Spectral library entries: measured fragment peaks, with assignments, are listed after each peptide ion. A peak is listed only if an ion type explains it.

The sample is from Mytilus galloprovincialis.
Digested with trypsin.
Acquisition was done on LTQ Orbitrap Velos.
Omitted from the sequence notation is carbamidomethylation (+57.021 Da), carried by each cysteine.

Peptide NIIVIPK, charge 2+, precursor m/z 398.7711
129.103 <5> "y1-H2O"
130.087 <3> "y1-NH3"
147.113 <8> "y1"
200.140 <100> "a2"
226.156 <9> "y2-H2O"
228.135 <22> "b2"
244.167 <92> "y2"
285.204 <3> "y5++"
326.245 <3> "internal IIV"
341.219 <4> "b3"
357.251 <14> "y3"
456.319 <21> "y4"
569.404 <56> "y5"
682.491 <2> "y6"
Certainty: near certain